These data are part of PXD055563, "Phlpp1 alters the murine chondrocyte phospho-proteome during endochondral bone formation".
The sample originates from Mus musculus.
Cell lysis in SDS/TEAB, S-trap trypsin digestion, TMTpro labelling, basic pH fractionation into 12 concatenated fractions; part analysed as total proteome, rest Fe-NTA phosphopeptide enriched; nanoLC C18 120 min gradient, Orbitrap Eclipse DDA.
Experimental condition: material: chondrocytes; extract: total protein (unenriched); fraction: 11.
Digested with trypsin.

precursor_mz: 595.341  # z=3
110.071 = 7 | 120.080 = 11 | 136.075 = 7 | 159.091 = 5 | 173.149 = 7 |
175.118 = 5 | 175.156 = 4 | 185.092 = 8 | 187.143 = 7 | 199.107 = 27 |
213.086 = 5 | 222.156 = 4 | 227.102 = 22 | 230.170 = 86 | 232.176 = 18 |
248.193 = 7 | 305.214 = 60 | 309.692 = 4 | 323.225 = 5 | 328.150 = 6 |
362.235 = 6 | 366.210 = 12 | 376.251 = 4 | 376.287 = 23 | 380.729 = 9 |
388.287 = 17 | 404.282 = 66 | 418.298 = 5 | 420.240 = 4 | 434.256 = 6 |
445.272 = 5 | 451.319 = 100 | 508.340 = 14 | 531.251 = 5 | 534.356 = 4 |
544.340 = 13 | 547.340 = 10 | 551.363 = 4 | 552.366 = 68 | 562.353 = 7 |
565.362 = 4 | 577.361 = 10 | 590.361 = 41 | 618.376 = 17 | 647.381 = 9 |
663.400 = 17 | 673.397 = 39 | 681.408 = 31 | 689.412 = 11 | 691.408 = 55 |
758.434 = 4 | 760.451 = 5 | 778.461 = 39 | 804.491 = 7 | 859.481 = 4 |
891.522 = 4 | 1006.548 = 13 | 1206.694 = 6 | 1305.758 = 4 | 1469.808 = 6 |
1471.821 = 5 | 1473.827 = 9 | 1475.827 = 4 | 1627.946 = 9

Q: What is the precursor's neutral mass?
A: It is 1783.001 Da, since (m/z − 1.00728) × 3 gives that value.

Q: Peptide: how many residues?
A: Its length is 10 residues.

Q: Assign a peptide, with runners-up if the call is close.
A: {"[TMTpro]-VWTLSDPETK[TMTpro]": 0.99}

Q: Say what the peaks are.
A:
- 451.32: y1 +K[TMTpro]
- 552.37: y2 +T
- 681.41: y3 +E
- 778.46: y4 +P
- 404.28: b1 +[TMTpro]-V
- 590.36: b2 +W
- 691.41: b3 +T
- 804.49: b4 +L
- 891.52: b5 +S
- 1006.55: b6 +D
- 534.36: y2-H2O
- 663.40: y3-H2O
- 760.45: y4-H2O
- 380.73: y4-H2O++
- 673.40: b3-H2O
- 376.29: a1
- 185.09: internal DP-CO
- 199.11: internal PE-CO
- 213.09: internal DP
- 227.10: internal PE
- 328.15: internal PET
- 159.09: imm(W)
- 305.21: tag ion

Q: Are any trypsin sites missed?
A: Zero.